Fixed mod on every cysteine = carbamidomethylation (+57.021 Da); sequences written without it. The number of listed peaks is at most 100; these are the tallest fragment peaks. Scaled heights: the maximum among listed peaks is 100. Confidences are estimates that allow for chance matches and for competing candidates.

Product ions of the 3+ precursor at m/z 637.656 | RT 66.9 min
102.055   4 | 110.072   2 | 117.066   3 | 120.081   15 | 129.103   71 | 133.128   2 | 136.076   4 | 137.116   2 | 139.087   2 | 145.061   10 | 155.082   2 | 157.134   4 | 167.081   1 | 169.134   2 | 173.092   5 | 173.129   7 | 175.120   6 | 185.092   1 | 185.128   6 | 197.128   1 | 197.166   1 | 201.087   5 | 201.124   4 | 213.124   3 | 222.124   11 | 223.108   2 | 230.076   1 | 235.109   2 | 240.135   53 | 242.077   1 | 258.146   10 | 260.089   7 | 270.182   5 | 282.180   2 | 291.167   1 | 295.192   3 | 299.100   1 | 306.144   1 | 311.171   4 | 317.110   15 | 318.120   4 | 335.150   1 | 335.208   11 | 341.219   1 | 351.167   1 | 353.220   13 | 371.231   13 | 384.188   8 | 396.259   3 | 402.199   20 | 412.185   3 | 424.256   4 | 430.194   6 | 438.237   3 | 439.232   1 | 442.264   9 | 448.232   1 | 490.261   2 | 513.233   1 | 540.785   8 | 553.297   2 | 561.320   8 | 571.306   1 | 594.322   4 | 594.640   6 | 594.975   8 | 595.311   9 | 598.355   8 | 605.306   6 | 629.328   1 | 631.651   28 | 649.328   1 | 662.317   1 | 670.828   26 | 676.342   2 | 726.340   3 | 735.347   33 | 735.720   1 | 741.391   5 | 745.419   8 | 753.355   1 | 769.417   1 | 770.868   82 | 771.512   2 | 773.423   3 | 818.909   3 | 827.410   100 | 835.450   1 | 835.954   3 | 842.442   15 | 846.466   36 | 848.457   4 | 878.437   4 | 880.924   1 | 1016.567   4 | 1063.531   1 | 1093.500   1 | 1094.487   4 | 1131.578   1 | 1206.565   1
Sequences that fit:
  EKLAEMETFRDILCR: 99%
PTMs: only the fixed ones; Intensity explained: 58%; Bonds covered: 13 of 14; Species: Homo sapiens; Residues the ladder does not order: F9-R10
Annotated peaks: 175.12 y(1) | 335.15 y(2) | 448.23 y(3) | 561.32 y(4) | 676.34 y(5) | 490.26 y(7)²⁺ | 540.79 y(8)²⁺ | 605.31 y(9)²⁺ | 670.83 y(10)²⁺ | 735.35 y(11)²⁺ | 770.87 y(12)²⁺ | 827.41 y(13)²⁺ | 594.64 y(14)³⁺ | 258.15 b(2) | 371.23 b(3) | 442.26 b(4) | 571.31 b(5) | 318.12 y(2)-NH3 | 1063.53 y(8)-NH3 | 662.32 y(10)-NH3²⁺ | 726.34 y(11)-H2O²⁺ | 240.14 b(2)-H2O | 353.22 b(3)-H2O | 424.26 b(4)-H2O | 213.12 b(4)-NH3²⁺ | 553.30 b(5)-H2O | 102.06 a(1) | 631.65 parent-H2O³⁺ | 157.13 internal-LA-CO | 173.09 internal-AE-CO | 185.13 internal-LA | 201.09 internal-AE | 120.08 Imm-F | 594.98 y(14)³⁺ iso1 | 595.31 y(14)³⁺ iso2
Further peaks fit a co-eluting peptide: SGDGITFGVFGSK, 2+, precursor 636.32. Ions: 145.06 b(2) | 260.09 b(3) | 291.17 y(3) | 317.11 b(4) | 430.19 b(5) | 438.24 y(4) | 594.32 y(6) | 741.39 y(7) | 842.44 y(8)

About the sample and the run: The origin of the sample is Homo sapiens. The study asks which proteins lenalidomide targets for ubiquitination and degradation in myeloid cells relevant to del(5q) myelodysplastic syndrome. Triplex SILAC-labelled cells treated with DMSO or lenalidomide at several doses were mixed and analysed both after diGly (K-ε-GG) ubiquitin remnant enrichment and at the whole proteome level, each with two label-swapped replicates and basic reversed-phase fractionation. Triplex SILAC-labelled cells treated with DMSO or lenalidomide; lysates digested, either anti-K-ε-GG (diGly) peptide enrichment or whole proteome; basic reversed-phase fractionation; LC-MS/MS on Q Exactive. Sample conditions: extract: whole proteome; method: triplex SILAC (light/medium/heavy), basic reversed-phase fractionation, Q Exactive; silac mix: light DMSO, medium lenalidomide 1 uM, heavy lenalidomide 10 uM; fraction: 12. Protease: trypsin. Fragmented using HCD.